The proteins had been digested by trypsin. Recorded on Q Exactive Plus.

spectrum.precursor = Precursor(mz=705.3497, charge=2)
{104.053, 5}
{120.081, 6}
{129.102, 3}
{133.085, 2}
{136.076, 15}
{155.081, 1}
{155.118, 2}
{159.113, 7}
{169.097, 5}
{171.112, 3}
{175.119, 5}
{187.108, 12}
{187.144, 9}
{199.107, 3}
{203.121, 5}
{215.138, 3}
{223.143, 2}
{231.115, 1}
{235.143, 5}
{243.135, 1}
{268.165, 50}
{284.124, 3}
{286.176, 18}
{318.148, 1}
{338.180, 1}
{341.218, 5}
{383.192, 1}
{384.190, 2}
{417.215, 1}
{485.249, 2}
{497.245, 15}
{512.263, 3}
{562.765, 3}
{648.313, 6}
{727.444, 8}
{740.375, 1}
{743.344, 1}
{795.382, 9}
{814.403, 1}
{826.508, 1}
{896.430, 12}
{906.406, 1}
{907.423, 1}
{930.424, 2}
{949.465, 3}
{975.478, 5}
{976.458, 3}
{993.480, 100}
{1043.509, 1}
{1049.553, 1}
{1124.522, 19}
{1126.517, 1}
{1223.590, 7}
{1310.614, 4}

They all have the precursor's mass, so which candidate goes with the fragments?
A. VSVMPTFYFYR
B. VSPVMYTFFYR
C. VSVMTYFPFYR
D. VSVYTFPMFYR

A. b and y ions with a match: 15 for A, 8 for B, 12 for C and 9 for D.

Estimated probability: 0.99
Annotation: {"175.119": "y1", "338.180": "y2", "485.249": "y3", "648.313": "y4", "795.382": "y5", "896.430": "y6", "993.480": "y7", "497.245": "y7++", "1124.522": "y8", "562.765": "y8++", "1223.590": "y9", "1310.614": "y10", "187.108": "b2", "286.176": "b3", "417.215": "b4", "975.478": "y7-H2O", "976.458": "y7-NH3", "169.097": "b2-H2O", "268.165": "b3-H2O", "159.113": "a2", "171.112": "internal PT-CO", "199.107": "internal PT", "203.121": "internal VM-CO", "231.115": "internal VM", "318.148": "internal SVM", "104.053": "M immonium", "120.081": "F immonium", "136.076": "Y immonium"}